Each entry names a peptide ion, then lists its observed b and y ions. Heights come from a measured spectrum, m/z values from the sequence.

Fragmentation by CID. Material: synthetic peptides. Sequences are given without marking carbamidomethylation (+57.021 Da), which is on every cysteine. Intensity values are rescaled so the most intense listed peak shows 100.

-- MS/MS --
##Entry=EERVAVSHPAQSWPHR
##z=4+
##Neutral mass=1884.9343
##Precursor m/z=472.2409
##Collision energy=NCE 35
m/e	Abundance	ion
175.1190	6	y1
199.1082	1	y4+++
205.1190	10	y3++
208.1004	1	b3++
228.1188	1	y5+++
259.0925	1	b2
293.1532	1	b5++
294.4841	1	y7+++
298.1586	1	y4++
312.1779	6	y2
326.8350	5	y8+++
335.8419	1	b9+++
372.5213	2	y9+++
386.2034	2	b7++
401.5320	2	y10+++
402.2072	7	b11+++
405.7039	2	y6++
409.2306	100	y3
415.1936	2	b3
431.2178	4	b12+++
434.5548	3	y11+++
441.2225	11	y7++
454.7329	17	b8++
458.2338	6	y12+++
489.7488	13	y8++
491.2566	1	y13+++
493.2443	9	b13+++
503.2592	2	b9++
514.2620	1	b4
525.5952	1	b14+++
538.7778	5	b10++
543.2903	2	y14+++
558.2783	2	y9++
571.2815	2	b15+++
585.2991	2	b5
586.3045	3	y15+++
595.3099	4	y4
601.7943	3	y10++
602.8071	31	b11++
646.3231	63	b12++
651.3286	3	y11++
682.3420	3	y5
684.3675	2	b6
736.3813	1	y13++
739.3628	8	b13++
771.3995	3	b7
810.4006	1	y6
814.4318	1	y14++
881.4377	1	y7
908.4584	3	b8
978.4904	1	y8
1076.5483	1	b10
1204.6069	1	b11

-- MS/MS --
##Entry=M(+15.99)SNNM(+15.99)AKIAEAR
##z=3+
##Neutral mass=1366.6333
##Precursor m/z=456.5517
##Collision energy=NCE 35
m/e	Abundance	ion
175.1190	6	y1
188.1030	1	y3++
223.6215	7	y4++
235.0747	12	b2
246.1561	73	y2
280.1635	15	y5++
344.2110	11	y6++
349.1176	6	b3
375.1987	38	y3
379.7296	23	y7++
405.1677	6	b7++
446.2358	57	y4
453.2473	1	y8++
463.1606	1	b4
497.2282	9	b9++
510.2688	31	y9++
559.3198	37	y5
561.7495	19	b10++
567.2902	100	y10++
597.2681	2	b11++
610.8062	99	y11++
681.2331	13	b6
687.4148	2	y6
758.4519	2	y7
809.3281	5	b7
905.4873	1	y8
922.4121	1	b8
993.4492	1	b9

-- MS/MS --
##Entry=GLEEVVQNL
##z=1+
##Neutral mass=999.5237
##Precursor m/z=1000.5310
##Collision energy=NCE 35
m/e	Abundance	ion
300.1554	2	b3
374.2034	12	y3
429.1980	8	b4
473.2718	20	y4
528.2664	52	b5
572.3402	8	y5
627.3348	100	b6
701.3828	8	y6
755.3934	83	b7
830.4254	7	y7
869.4363	88	b8
943.5095	1	y8

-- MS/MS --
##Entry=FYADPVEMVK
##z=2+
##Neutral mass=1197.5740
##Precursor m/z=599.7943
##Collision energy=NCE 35
m/e	Abundance	ion
246.1812	1	y2
303.1700	1	y5++
311.1390	33	b2
351.6964	1	y6++
377.2217	2	y3
382.1761	9	b3
409.2098	1	y7++
444.7284	1	y8++
497.2031	18	b4
506.2643	4	y4
526.2601	4	y9++
594.2559	1	b5
605.3327	1	y5
693.3243	2	b6
702.3855	30	y6
817.4124	26	y7
822.3668	2	b7
888.4495	100	y8
953.4073	3	b8
1051.5128	5	y9
1052.4757	10	b9

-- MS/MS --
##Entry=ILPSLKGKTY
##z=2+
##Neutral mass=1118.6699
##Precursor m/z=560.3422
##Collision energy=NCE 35
m/e	Abundance	ion
182.0812	30	y1
227.1754	16	b2
283.1288	18	y2
324.2282	2	b3
326.7232	2	b6++
355.2158	2	y6++
355.2340	2	b7++
411.2238	8	y3
411.2602	8	b4
447.2582	57	y8++
468.2453	10	y4
469.8053	100	b9++
524.3442	4	b5
596.3402	16	y5
652.4392	1	b6
709.4243	6	y6
709.4607	6	b7
796.4564	5	y7
837.5557	12	b8
893.5091	65	y8
938.6033	71	b9
1006.5931	1	y9

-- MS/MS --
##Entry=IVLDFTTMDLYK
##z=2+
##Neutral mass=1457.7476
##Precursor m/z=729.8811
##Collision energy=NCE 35
m/e	Abundance	ion
213.1598	8	b2
310.1761	5	y2
326.2438	6	b3
423.2602	4	y3
441.2708	10	b4
509.7493	1	y8++
538.2871	18	y4
567.2628	1	y9++
588.3392	13	b5
623.8048	21	y10++
669.3276	13	y5
673.3391	3	y11++
689.3868	9	b6
770.3753	24	y6
790.4345	4	b7
871.4230	37	y7
921.4750	10	b8
1018.4914	33	y8
1036.5020	4	b9
1133.5183	43	y9
1149.5861	4	b10
1246.6024	100	y10
1312.6493	8	b11
1345.6708	2	y11

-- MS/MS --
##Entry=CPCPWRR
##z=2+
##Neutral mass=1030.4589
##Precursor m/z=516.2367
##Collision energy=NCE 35
m/e	Abundance	ion
175.1190	76	y1
258.0907	34	b2
307.6797	11	y4++
331.2201	11	y2
387.6950	59	y5++
418.1213	65	b3
429.1809	23	b6++
436.2214	49	y6++
614.3521	51	y4
701.2534	18	b5
774.3828	12	y5
857.3546	100	b6
871.4355	1	y6

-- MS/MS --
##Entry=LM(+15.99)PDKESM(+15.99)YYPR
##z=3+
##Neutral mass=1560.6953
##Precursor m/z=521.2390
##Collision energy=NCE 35
m/e	Abundance	ion
175.1190	1	y1
218.1212	1	y3++
261.1267	6	b2
272.1717	1	y2
299.6528	1	y4++
301.1544	1	b5++
358.1795	1	b3
373.1705	1	y5++
409.1917	1	b7++
435.2350	1	y3
473.2065	1	b4
481.2078	1	y7++
482.7094	1	b8++
545.2553	1	y8++
564.2410	1	b9++
598.2984	1	y4
601.3014	1	b5
602.7688	1	y9++
645.7727	1	b10++
651.2952	100	y10++
724.8129	1	y11++
730.3440	1	b6
745.3338	1	y5
817.3760	1	b7
832.3658	1	y6
961.4084	1	y7
964.4114	1	b8
1089.5034	1	y8
1127.4747	1	b9
1204.5303	1	y9
1290.5381	1	b10

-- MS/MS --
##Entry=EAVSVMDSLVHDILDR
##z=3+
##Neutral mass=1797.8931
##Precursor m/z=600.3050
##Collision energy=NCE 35
m/e	Abundance	ion
175.1190	1	y1
201.0870	1	b2
202.1186	1	y3++
258.6606	1	y4++
290.1459	1	y2
300.1554	1	b3
316.1741	1	y5++
384.7036	4	y6++
387.1874	1	b4
403.2299	5	y3
434.2378	3	y7++
486.2558	1	b5
490.7798	3	y8++
516.3140	1	y4
534.2958	7	y9++
584.7870	1	b11++
591.8093	16	y10++
617.2963	1	b6
631.3409	1	y5
642.3005	1	b12++
657.3295	100	y11++
698.8425	1	b13++
706.8638	26	y12++
732.3232	1	b7
750.3798	53	y13++
768.3999	1	y6
799.9140	8	y14++
812.8980	1	b15++
819.3553	1	b8
835.4326	1	y15++
867.4683	1	y7
932.4393	1	b9
1031.5078	1	b10